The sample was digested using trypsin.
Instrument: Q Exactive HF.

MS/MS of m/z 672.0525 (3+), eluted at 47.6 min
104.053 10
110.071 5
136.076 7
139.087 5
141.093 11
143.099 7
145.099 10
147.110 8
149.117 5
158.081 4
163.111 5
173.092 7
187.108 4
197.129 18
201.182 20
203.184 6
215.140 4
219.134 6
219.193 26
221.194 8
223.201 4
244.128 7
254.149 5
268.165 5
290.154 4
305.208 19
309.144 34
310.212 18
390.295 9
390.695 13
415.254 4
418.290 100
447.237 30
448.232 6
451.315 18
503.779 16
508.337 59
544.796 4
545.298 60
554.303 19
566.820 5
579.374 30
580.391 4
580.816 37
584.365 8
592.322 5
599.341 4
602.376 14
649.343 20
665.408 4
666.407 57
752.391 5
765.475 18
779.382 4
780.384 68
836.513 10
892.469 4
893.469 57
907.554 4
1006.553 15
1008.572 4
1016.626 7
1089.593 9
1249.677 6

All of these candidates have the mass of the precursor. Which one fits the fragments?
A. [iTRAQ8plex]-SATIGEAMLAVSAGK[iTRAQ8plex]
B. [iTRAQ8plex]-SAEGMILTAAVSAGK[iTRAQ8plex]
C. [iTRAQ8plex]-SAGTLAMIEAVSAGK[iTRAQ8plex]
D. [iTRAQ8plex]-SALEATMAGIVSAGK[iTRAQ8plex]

B
Matched b and y ions per candidate: 7 for A, 13 for B, 7 for C and 6 for D.

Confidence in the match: 99%
Identified fragments: 104.053 (imm M); 244.128 (internal TAA); 451.315 (y(1)); 508.337 (y(2)); 579.374 (y(3)); 592.322 (b(3)); 649.343 (b(4)); 666.407 (y(4)); 752.391 (a(5)); 765.475 (y(5)); 780.384 (b(5)); 836.513 (y(6)); 893.469 (b(6)); 907.554 (y(7)); 1006.553 (b(7)); 1089.593 (b(8)-H2O); 1249.677 (b(10))